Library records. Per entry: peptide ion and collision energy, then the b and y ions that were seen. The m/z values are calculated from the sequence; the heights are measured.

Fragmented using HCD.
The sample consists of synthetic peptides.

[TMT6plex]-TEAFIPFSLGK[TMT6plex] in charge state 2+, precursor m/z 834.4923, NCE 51
- 331.218 <23.0> [b1]
- 376.276 <8.0> [y1]
- 433.297 <11.0> [y2]
- 460.260 <100.0> [b2]
- 531.298 <67.0> [b3]
- 546.381 <4.0> [y3]
- 633.413 <5.0> [y4]
- 678.366 <20.0> [b4]
- 780.482 <1.0> [y5]
- 791.450 <2.0> [b5]
- 877.534 <3.0> [y6]

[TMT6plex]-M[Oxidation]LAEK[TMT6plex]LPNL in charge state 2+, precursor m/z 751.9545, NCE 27
- 343.198 <34.0> [y3]
- 377.206 <23.0> [b1]
- 456.282 <5.0> [y4]
- 490.290 <13.0> [b2]
- 524.317 <13.0> [b5^2]
- 561.327 <8.0> [b3]
- 580.859 <100.0> [b6^2]
- 629.386 <8.0> [b7^2]
- 686.407 <27.0> [b8^2]
- 690.369 <10.0> [b4]
- 813.540 <9.0> [y5]
- 942.582 <12.0> [y6]
- 1013.619 <10.0> [y7]
- 1047.627 <5.0> [b5]
- 1126.703 <9.0> [y8]
- 1160.711 <14.0> [b6]

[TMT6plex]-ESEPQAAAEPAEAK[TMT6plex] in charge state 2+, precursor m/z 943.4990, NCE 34
- 359.213 <33.0> [b1]
- 376.276 <32.0> [y1]
- 446.245 <26.0> [b2]
- 447.313 <37.0> [y2]
- 575.287 <92.0> [b3]
- 647.393 <2.0> [y4]
- 656.359 <3.0> [y11^2]
- 672.340 <5.0> [b4]
- 744.445 <100.0> [y5]
- 800.399 <22.0> [b5]
- 871.436 <26.0> [b6]
- 873.488 <20.0> [y6]
- 942.473 <24.0> [b7]
- 1013.510 <16.0> [b8]
- 1015.562 <19.0> [y8]
- 1086.599 <13.0> [y9]
- 1142.553 <37.0> [b9]
- 1311.711 <33.0> [y11]
- 1439.685 <5.0> [b12]
- 1510.722 <2.0> [b13]
- 1527.785 <3.0> [y13]

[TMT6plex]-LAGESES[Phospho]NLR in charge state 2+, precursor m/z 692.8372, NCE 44
- 175.119 <100.0> [y1]
- 288.203 <17.0> [y2]
- 343.254 <64.0> [b1]
- 402.246 <14.0> [y3]
- 414.291 <32.0> [b2]
- 471.313 <19.0> [b3]
- 600.355 <48.0> [b4]
- 816.430 <7.0> [b6]

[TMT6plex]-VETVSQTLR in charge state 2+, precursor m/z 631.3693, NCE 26
- 175.119 <100.0> [y1]
- 288.203 <14.0> [y2]
- 329.239 <55.0> [b1]
- 389.251 <6.0> [y3]
- 458.281 <55.0> [b2]
- 559.329 <16.0> [b3]
- 604.341 <12.0> [y5]
- 658.397 <45.0> [b4]
- 703.410 <16.0> [y6]
- 745.429 <25.0> [b5]
- 804.457 <40.0> [y7]
- 873.488 <36.0> [b6]
- 933.500 <89.0> [y8]
- 974.536 <53.0> [b7]
- 1087.620 <36.0> [b8]

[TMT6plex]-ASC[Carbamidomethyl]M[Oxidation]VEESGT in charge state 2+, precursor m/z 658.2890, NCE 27
- 120.066 <8.0> [y1]
- 264.119 <10.0> [y3]
- 301.207 <6.0> [b1]
- 548.270 <11.0> [b3]
- 695.305 <70.0> [b4]
- 794.374 <100.0> [b5]
- 923.416 <88.0> [b6]
- 1052.459 <97.0> [b7]
- 1139.491 <43.0> [b8]

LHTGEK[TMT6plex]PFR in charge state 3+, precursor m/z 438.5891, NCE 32
- 175.119 <13.0> [y1]
- 251.150 <32.0> [b2]
- 352.198 <3.0> [b3]
- 388.753 <10.0> [y4^2]
- 419.240 <5.0> [y3]
- 453.274 <3.0> [y5^2]
- 481.785 <30.0> [y6^2]
- 532.309 <100.0> [y7^2]
- 600.838 <8.0> [y8^2]

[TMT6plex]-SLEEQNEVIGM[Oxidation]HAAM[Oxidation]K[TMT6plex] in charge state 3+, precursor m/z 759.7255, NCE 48
- 317.202 <47.0> [b1]
- 376.276 <45.0> [y1]
- 401.726 <3.0> [y5^2]
- 430.286 <57.0> [b2]
- 523.311 <3.0> [y2]
- 559.329 <100.0> [b3]
- 594.348 <8.0> [y3]
- 665.385 <6.0> [y4]
- 688.371 <72.0> [b4]
- 816.430 <48.0> [b5]
- 930.473 <33.0> [b6]
- 1059.516 <41.0> [b7]
- 1158.584 <13.0> [b8]
- 1271.668 <2.0> [b9]
- 1328.690 <4.0> [b10]

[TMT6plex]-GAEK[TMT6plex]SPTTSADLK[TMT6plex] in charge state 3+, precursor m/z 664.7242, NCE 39
- 287.192 <12.0> [b1]
- 358.229 <9.0> [b2]
- 376.276 <45.0> [y1]
- 422.768 <12.0> [b4^2]
- 466.284 <31.0> [b5^2]
- 487.271 <22.0> [b3]
- 489.360 <100.0> [y2]
- 514.811 <5.0> [b6^2]
- 565.335 <25.0> [b7^2]
- 604.387 <21.0> [y3]
- 615.858 <20.0> [b8^2]
- 659.374 <26.0> [b9^2]
- 675.424 <14.0> [y4]
- 694.893 <6.0> [b10^2]
- 752.406 <97.0> [b11^2]
- 762.456 <23.0> [y5]
- 808.948 <12.0> [b12^2]
- 817.972 <11.0> [y11^2]
- 844.529 <9.0> [b4]
- 863.504 <14.0> [y6]
- 931.561 <10.0> [b5]
- 964.551 <6.0> [y7]
- 1061.604 <24.0> [y8]
- 1148.636 <7.0> [y9]

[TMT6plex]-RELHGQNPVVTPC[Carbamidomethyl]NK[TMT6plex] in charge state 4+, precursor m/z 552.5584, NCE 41
- 317.517 <1.0> [b6^3]
- 325.678 <2.0> [y3^2]
- 355.531 <5.0> [b7^3]
- 374.205 <11.0> [y4^2]
- 376.276 <10.0> [y1]
- 383.232 <3.0> [b4^2]
- 386.271 <1.0> [b1]
- 387.882 <2.0> [b8^3]
- 411.743 <4.0> [b5^2]
- 475.772 <13.0> [b6^2]
- 490.319 <18.0> [y2]
- 515.314 <1.0> [b2]
- 532.794 <100.0> [b7^2]
- 573.305 <2.0> [b13^3]
- 581.320 <25.0> [b8^2]
- 628.398 <1.0> [b3]
- 630.854 <14.0> [b9^2]
- 650.349 <18.0> [y3]
- 680.388 <3.0> [b10^2]
- 747.402 <21.0> [y4]
- 765.457 <2.0> [b4]
- 822.478 <1.0> [b5]
- 848.450 <2.0> [y5]
- 947.518 <1.0> [y6]
- 950.537 <1.0> [b6]
- 1064.580 <3.0> [b7]

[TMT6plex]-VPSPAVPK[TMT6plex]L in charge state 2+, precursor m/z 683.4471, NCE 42
- 329.239 <70.0> [b1]
- 426.291 <2.0> [b2]
- 489.360 <4.0> [y2]
- 513.323 <5.0> [b3]
- 586.413 <100.0> [y3]
- 681.413 <7.0> [b5]
- 685.481 <7.0> [y4]
- 756.518 <2.0> [y5]
- 780.482 <5.0> [b6]
- 853.571 <9.0> [y6]
- 940.603 <2.0> [y7]
- 1037.656 <8.0> [y8]

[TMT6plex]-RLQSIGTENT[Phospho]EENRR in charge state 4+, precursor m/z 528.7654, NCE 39
- 166.114 <5.0> [y2^2]
- 175.119 <68.0> [y1]
- 193.639 <9.0> [b1^2]
- 223.135 <60.0> [y3^2]
- 235.121 <4.0> [y5^3]
- 287.656 <55.0> [y4^2]
- 314.211 <6.0> [b3^2]
- 331.220 <6.0> [y2]
- 352.178 <28.0> [y5^2]
- 357.727 <23.0> [b4^2]
- 386.271 <7.0> [b1]
- 414.269 <13.0> [b5^2]
- 442.779 <30.0> [b6^2]
- 445.263 <9.0> [y3]
- 493.303 <49.0> [b7^2]
- 499.355 <13.0> [b2]
- 557.825 <100.0> [b8^2]
- 574.306 <12.0> [y4]
- 614.846 <81.0> [b9^2]
- 703.348 <7.0> [y5]

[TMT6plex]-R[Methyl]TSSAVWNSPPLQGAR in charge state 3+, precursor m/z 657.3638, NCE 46
- 175.119 <43.0> [y1]
- 246.156 <7.0> [y2]
- 294.687 <4.0> [b3^2]
- 303.178 <18.0> [y3]
- 321.190 <12.0> [y6^2]
- 338.203 <16.0> [b4^2]
- 369.716 <12.0> [y7^2]
- 373.722 <34.0> [b5^2]
- 400.287 <7.0> [b1]
- 413.233 <3.0> [y8^2]
- 423.256 <34.0> [b6^2]
- 431.236 <24.0> [y4]
- 516.295 <15.0> [b7^2]
- 544.320 <22.0> [y5]
- 573.317 <10.0> [b8^2]
- 641.373 <100.0> [y6]
- 675.399 <14.0> [b4]
- 738.426 <60.0> [y7]
- 746.436 <54.0> [b5]
- 825.458 <21.0> [y8]
- 845.504 <47.0> [b6]
- 939.501 <21.0> [y9]
- 1031.583 <5.0> [b7]
- 1125.580 <6.0> [y10]

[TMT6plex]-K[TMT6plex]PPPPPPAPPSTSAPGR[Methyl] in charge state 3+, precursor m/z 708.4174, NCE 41
- 172.108 <14.0> [y3^2]
- 189.135 <20.0> [y1]
- 294.218 <39.0> [b1^2]
- 342.744 <100.0> [b2^2]
- 343.209 <13.0> [y3]
- 391.270 <52.0> [b3^2]
- 393.709 <12.0> [y8^2]
- 414.246 <8.0> [y4]
- 439.797 <34.0> [b4^2]
- 442.235 <51.0> [y9^2]
- 488.323 <8.0> [b5^2]
- 501.278 <12.0> [y5]
- 574.807 <29.0> [y12^2]
- 587.428 <65.0> [b1]
- 602.326 <12.0> [y6]
- 620.895 <4.0> [b8^2]
- 623.333 <12.0> [y13^2]
- 671.859 <6.0> [y14^2]
- 684.481 <14.0> [b2]
- 689.358 <21.0> [y7]
- 786.410 <37.0> [y8]
- 883.463 <46.0> [y9]
- 954.500 <14.0> [y10]
- 1051.553 <43.0> [y11]
- 1148.606 <37.0> [y12]
- 1245.659 <20.0> [y13]
- 1342.711 <5.0> [y14]